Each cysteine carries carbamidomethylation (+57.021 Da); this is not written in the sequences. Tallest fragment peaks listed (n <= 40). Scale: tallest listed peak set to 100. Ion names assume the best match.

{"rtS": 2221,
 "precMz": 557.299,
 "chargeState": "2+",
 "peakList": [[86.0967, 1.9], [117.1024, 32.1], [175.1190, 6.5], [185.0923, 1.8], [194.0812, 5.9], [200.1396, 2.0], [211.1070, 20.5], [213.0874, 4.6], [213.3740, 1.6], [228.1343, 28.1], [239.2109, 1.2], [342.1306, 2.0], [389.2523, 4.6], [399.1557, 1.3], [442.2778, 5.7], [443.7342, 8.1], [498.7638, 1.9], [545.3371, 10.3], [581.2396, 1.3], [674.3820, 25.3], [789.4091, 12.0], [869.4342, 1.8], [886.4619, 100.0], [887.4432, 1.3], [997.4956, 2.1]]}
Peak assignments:
m/z 175.1190: y1 +R
m/z 389.2523: y3 +TI
m/z 545.3371: y5 +GV
m/z 674.3820: y6 +E
m/z 789.4091: y7 +D
m/z 886.4619: y8 +P
m/z 443.7342: y8^2+
m/z 228.1343: b2 +VQ
m/z 869.4342: y8-NH3
m/z 997.4956: y9-NH3
m/z 498.7638: y9-H2O^2+
m/z 211.1070: b2-NH3
m/z 200.1396: a2
m/z 185.0923: int(PD-CO)
m/z 213.0874: int(PD)
m/z 342.1306: int(PDE)
m/z 86.0967: imm L/I
Proposed sequence: VQPDEGVTIR - firm
Modifications: none | Chemical formula: C47H80N14O17 | Theoretical neutral mass: 1112.5826 Da | Intensity explained: 82% | Backbone bonds with an ion: 6 of 9 | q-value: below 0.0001 | Neutral mass: 1112.583 Da

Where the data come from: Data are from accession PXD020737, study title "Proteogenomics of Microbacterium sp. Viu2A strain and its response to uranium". The biological material was derived from Microbacterium sp. Enzyme used for proteolysis: trypsin. Instrument = Q Exactive HF.